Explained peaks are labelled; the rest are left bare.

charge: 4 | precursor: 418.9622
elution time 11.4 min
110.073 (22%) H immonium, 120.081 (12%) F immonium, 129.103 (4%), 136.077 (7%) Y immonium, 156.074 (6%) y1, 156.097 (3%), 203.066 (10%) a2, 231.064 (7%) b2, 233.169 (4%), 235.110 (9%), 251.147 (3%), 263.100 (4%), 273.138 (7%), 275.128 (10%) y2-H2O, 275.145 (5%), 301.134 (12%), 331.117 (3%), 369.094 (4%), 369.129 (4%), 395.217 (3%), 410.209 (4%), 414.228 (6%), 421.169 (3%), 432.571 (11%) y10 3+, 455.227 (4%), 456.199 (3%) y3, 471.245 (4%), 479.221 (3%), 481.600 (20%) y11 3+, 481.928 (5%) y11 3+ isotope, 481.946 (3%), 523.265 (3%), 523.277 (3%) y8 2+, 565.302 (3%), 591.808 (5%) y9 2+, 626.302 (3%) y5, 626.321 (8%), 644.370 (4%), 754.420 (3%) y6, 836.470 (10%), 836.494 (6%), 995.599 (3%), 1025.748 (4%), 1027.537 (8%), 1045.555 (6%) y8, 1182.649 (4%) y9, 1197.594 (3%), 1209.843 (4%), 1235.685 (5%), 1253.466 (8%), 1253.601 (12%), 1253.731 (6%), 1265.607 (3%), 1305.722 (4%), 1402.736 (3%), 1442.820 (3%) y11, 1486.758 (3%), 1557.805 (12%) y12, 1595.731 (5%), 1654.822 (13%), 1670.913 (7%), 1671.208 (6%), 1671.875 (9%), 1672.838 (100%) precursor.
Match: DDFLHYKKGIYHH
Confidence: high
Mods: none
Formula: C79H109N21O20
Calculated mass: 1671.8158 Da
Precursor mass error: +2.3 ppm
Share of listed intensity explained: 52%
Bonds covered: 9 of 12
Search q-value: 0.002
Neutral mass: 1671.820 Da

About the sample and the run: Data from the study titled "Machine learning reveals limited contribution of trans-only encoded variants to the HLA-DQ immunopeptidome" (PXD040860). Derived from Homo sapiens. Conditions of this sample: run type: fraction series; strain: IHW09063; material: HLA-homozygous B lymphoblastoid cells; medium: RPMI with 15% fetal bovine serum and sodium pyruvate; extract: HLA-DQ-bound peptides (SPVL3 antibody affinity eluate); fraction: RP-HPLC fraction 18. The analysis was done without digesting the sample with a protease. Instrument | TripleTOF 5600.